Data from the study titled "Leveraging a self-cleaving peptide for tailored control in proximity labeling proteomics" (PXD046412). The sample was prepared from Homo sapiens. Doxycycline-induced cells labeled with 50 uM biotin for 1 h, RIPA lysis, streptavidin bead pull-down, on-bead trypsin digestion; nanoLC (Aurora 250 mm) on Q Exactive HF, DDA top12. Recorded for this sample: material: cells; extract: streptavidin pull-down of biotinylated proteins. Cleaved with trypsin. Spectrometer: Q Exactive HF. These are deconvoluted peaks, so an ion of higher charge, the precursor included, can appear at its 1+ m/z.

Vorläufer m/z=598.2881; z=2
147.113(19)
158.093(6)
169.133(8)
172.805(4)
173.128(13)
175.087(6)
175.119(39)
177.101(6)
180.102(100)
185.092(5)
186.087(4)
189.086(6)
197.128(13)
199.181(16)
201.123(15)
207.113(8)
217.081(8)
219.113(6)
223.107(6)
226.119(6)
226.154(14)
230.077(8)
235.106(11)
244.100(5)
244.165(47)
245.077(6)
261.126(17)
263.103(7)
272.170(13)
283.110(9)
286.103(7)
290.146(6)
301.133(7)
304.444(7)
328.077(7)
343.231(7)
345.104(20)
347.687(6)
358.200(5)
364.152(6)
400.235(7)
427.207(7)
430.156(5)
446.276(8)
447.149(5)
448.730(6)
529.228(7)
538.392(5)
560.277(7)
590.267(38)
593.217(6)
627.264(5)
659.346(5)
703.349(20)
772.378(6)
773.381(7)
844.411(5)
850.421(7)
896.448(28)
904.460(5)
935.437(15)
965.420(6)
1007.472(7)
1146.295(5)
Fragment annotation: 147.113 y(1)+, 244.165 y(2)+, 343.231 y(3)+, 772.378 y(7)+, 935.437 y(8)+, 261.126 b(2)+, 226.154 y(2)-H2O+, 197.128 b(2)-CH4SO+
Leading candidate: LM[Oxidation]YGQEDVPK
Estimated confidence: 99%
Mods: oxidation on M2; Monoisotopic mass: 1194.5591 Da; Matched intensity: 19%; Bonds covered: 5 of 9; Protein match: Large ribosomal subunit protein mL45 (MRPL45, Q9BRJ2); Location: 231-240; Species: Homo sapiens; Precursor neutral mass: 1194.562 Da; Residues whose order the peaks leave open: L1-M2, G4-D7